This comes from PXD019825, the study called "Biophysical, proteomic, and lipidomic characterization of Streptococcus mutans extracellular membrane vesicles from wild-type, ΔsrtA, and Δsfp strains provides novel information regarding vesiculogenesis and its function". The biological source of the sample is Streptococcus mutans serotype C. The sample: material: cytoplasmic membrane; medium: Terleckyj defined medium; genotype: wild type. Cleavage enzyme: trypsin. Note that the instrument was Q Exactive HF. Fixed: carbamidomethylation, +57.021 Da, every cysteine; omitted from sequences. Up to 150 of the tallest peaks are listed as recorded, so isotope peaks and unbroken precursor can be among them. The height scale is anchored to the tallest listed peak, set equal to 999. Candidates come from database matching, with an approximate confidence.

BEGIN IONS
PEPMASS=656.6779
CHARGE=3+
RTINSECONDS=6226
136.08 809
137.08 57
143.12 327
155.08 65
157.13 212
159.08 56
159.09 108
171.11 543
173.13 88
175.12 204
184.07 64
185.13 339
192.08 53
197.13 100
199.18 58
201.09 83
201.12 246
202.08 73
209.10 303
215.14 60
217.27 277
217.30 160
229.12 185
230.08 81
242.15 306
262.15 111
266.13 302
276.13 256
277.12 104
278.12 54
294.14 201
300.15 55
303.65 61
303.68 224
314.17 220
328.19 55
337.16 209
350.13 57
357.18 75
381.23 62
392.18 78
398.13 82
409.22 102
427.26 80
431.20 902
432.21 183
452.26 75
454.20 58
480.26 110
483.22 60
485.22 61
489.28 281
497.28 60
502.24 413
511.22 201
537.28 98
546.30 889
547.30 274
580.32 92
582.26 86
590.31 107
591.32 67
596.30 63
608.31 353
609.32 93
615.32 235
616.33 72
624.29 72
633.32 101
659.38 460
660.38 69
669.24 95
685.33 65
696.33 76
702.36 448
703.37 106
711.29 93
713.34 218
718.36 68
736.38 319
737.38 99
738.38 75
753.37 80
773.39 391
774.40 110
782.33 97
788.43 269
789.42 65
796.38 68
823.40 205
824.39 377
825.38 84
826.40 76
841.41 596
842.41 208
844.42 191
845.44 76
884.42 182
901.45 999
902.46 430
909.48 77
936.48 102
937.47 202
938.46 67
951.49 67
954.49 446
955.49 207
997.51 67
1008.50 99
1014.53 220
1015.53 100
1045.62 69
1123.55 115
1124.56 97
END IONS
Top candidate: IAELGNDAGIIGAASLAHQF, firm
Formula: C87H138N24O28; Theoretical neutral mass: 1967.0112 Da; Precursor error: +0.3 ppm; Matched intensity: 58%; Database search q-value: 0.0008; Peptide ends: one end was not made by the enzyme
Explained peaks:
mz,ion
143.12,int LG-CO
157.13,a2
159.08,int AS
171.11,int LG
173.13,int SL-CO
185.13,b2
201.09,int AE
201.12,int SL
202.08,int ND-CO
209.10,int AH
230.08,int ND
242.15,int AGI
266.13,int HQ
276.13,y2-H2O
277.12,y2-NH3
294.14,y2
300.15,int ELG
314.17,b3
337.16,int AHQ
357.18,int DAGI
409.22,int SLAH
427.26,b4
431.20,y3
432.21,y3 13C
502.24,y4
615.32,y5
685.33,y6-NH3
702.36,y6
703.37,y6 13C
713.34,b7
773.39,y7
774.40,y7 13C
823.40,b9-H2O
824.39,b9-NH3
825.38,b9-NH3 13C
841.41,b9
842.41,b9 13C
844.42,y8
884.42,y9-NH3
901.45,y9
902.46,y9 13C
936.48,b10-H2O
937.47,b10-NH3
938.46,b10-NH3 13C
954.49,b10
955.49,b10 13C
997.51,y10-NH3
1014.53,y10
1015.53,y10 13C